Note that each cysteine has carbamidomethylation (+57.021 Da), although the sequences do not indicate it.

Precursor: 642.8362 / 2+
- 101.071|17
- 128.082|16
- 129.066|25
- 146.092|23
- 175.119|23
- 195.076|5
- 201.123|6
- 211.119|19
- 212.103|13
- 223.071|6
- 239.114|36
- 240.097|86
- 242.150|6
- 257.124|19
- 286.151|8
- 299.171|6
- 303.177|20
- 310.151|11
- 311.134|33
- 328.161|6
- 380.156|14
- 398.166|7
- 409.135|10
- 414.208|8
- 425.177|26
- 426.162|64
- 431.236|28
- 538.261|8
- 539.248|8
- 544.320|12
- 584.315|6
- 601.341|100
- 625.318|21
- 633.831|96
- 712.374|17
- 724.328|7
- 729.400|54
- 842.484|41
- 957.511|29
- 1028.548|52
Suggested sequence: QQADLQGLQQR, probability 0.99
Mods: none; Chemical formula: C52H89N19O19; Monoisotopic mass: 1283.6582 Da; Precursor error: -0.3 ppm; Intensity explained: 83%; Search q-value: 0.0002; Protein's organism: Segatella baroniae; Precursor neutral mass: 1283.658 Da; Order not shown by the fragments: none
What each peak is: 175.119: y1, 303.177: y2, 431.236: y3, 544.320: y4, 601.341: y5, 729.400: y6, 842.484: y7, 957.511: y8, 1028.548: y9, 257.124: b2, 328.161: b3, 286.151: y2-NH3, 414.208: y3-NH3, 584.315: y5-NH3, 712.374: y6-NH3, 239.114: b2-H2O, 240.097: b2-NH3, 310.151: b3-H2O, 311.134: b3-NH3, 425.177: b4-H2O, 426.162: b4-NH3, 538.261: b5-H2O, 539.248: b5-NH3, 724.328: b7-NH3, 101.071: a1, 633.831: parent-H2O^2+, 242.150: internal LQ, 299.171: internal LQG

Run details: Organism(s): Segatella baroniae B14. Proteins were proteolysed with trypsin. MS instrument: Q Exactive HF | fragmentation: HCD.